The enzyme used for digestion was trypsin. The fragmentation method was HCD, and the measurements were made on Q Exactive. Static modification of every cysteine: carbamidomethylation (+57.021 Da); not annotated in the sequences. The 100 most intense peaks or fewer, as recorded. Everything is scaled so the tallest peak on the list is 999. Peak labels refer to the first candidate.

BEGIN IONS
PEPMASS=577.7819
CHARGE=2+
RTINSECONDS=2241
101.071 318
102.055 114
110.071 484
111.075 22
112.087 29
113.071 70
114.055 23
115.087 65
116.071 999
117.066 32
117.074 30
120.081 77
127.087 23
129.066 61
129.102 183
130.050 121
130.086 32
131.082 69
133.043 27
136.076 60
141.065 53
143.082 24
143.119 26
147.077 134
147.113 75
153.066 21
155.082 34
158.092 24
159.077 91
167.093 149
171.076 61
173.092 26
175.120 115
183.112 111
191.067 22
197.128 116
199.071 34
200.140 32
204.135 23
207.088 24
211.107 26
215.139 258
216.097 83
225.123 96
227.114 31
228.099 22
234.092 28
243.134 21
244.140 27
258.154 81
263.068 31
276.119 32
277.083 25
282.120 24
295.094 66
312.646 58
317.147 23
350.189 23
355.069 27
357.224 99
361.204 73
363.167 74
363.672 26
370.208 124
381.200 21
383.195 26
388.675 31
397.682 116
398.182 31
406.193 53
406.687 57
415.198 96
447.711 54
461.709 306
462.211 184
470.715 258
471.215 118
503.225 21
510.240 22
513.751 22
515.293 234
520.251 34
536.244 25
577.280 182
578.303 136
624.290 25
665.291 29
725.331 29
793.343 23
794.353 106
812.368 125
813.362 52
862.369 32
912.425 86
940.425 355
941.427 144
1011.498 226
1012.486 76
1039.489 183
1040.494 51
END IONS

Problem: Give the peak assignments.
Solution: 116.071 (y1); 215.139 (y2); 244.140 (b2); 381.200 (b3); 510.240 (b4); 624.290 (b5); 312.646 (b5++); 725.331 (b6); 363.167 (b6++); 812.368 (b7); 406.687 (b7++); 940.425 (b8); 470.715 (b8++); 1039.489 (b9); 520.251 (b9++); 197.128 (y2-H2O); 227.114 (b2-NH3); 794.353 (b7-H2O); 397.682 (b7-H2O++); 461.709 (b8-H2O++); 912.425 (a8); 1011.498 (a9); 216.097 (int(NT)); 317.147 (int(TSQ)); 101.071 (immonium Q); 102.055 (immonium E); 110.071 (immonium H); 112.087 (immonium R-NH3); 111.075 (immonium H 13C); 117.074 (y1 13C); 363.672 (b6++ 13C); 398.182 (b7-H2O++ 13C); 462.211 (b8-H2O++ 13C); 471.215 (b8++ 13C); 941.427 (b8 13C); 1040.494 (b9 13C)

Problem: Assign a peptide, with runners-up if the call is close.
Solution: {"SRHENTSQVP": "very strong"}